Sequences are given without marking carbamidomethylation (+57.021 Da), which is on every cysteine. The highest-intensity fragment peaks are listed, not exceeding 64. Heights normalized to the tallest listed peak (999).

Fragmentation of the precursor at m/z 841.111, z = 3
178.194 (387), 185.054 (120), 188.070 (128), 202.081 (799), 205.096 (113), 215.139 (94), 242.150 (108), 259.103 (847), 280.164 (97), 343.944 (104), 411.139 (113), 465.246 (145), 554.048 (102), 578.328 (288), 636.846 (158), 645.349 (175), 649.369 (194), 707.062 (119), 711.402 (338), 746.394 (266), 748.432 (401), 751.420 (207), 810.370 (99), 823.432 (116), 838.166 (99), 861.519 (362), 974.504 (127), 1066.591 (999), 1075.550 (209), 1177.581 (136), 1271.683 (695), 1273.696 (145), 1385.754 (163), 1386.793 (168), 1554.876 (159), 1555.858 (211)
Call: NSGMPPGAAAIAVLPVTLDTPMNRK (highly likely, 90%)
Monoisotopic mass: 2520.3192 Da
Explained intensity: 50%
Protein's organism: Homo sapiens
Observed mass: 2520.311 Da
Order not fixed by the main ion series: N1-S2, P5-L14, P15-V16, L18-D19, P21-K25
Fragment assignments: b2-NH3 (185.054) | b2 (202.081) | int. TL (215.139) | b3 (259.103) | int. PPGAAA (465.246) | y5 (645.349) | y6 (746.394) | y8 (974.504) | y21++ (1066.591) | y9 (1075.550) | y11 (1271.683)

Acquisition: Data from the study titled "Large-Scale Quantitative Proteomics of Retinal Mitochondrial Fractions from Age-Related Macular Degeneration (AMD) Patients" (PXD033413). The biological source of the sample is Homo sapiens. Sample details: material: retinal pigment epithelium, organelle-enriched fraction; clinical group: no AMD (Minnesota Grading System stage 1). Enzymatic digestion was performed using trypsin. The experiment used Orbitrap Fusion Lumos as its mass spectrometer.